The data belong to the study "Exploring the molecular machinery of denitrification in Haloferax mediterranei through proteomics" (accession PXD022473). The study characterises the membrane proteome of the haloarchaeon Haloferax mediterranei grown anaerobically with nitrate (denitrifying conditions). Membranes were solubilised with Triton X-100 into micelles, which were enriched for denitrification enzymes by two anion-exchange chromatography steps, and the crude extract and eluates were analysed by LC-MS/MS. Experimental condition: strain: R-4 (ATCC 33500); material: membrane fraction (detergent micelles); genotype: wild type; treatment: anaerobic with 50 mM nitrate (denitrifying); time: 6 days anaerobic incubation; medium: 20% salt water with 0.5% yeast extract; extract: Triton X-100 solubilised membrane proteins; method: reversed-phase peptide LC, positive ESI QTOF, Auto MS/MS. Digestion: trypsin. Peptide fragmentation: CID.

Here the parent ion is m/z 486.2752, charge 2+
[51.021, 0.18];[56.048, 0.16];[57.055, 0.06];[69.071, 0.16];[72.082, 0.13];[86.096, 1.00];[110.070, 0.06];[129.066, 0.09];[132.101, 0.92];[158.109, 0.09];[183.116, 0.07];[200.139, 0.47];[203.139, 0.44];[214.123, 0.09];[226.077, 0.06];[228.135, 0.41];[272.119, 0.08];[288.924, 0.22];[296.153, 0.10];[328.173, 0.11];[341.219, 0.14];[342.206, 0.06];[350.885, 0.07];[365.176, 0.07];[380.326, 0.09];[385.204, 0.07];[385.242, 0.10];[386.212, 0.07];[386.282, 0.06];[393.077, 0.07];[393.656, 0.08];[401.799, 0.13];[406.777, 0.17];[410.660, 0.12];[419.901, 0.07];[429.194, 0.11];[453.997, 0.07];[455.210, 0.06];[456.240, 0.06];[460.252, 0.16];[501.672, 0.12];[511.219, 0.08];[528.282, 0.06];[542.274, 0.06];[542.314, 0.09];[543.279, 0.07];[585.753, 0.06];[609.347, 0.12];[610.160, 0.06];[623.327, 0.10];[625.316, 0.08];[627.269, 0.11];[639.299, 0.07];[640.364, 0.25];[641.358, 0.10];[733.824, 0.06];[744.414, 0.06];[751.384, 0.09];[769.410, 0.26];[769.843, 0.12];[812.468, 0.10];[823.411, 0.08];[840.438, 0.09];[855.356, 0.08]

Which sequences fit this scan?
NILDIAEAI
Confidence: 98%

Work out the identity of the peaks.
86.096  Imm-L/I
132.101  y1
200.139  a2
203.139  y2
228.135  b2
341.219  b3
385.204  y4-H2O
429.194  internal DIAE
456.240  b4
640.364  b6
744.414  y7
751.384  b7-H2O
769.410  b7
823.411  b8-NH3
840.438  b8

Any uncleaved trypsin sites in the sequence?
No.

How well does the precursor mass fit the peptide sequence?
Calculated m/z: 486.2740; error: +2.4 ppm.

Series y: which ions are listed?
y1, y2 and y7.